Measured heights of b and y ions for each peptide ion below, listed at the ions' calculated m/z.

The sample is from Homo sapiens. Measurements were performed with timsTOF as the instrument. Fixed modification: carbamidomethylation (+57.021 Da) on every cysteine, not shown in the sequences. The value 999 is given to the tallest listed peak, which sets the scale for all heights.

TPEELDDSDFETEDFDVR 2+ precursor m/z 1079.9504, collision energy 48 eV
274.19,539 = y2
328.15,739 = b3
389.21,573 = y3
457.19,634 = b4
536.28,851 = y4
570.28,739 = b5
651.31,104 = y5
685.30,87 = b6
780.35,104 = y6
800.33,287 = b7
881.40,643 = y7
887.36,999 = b8
1002.39,530 = b9
1010.44,573 = y8
1157.51,426 = y9
1359.57,530 = y11

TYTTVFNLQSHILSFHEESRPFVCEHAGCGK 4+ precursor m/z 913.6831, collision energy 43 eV
366.17,504 = b3
467.21,890 = b4
492.22,999 = y5
881.89,801 = y15++
950.41,544 = y16++
1180.55,752 = y20++

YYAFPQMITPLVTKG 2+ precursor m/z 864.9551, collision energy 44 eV
305.18,554 = y3
327.13,417 = b2
398.17,999 = b3
404.25,453 = y4
545.24,546 = b4
614.39,338 = y6
715.43,381 = y7
770.35,374 = b6
828.52,489 = y8
959.56,388 = y9
1087.62,316 = y10
1184.67,769 = y11

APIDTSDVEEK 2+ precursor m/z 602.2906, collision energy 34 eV
397.21,352 = b4
405.20,344 = y3
504.27,503 = y4
619.29,264 = y5
700.31,356 = b7
706.33,220 = y6
799.38,200 = b8
807.37,228 = y7
922.40,999 = y8
928.43,120 = b9
1035.48,444 = y9
1132.54,44 = y10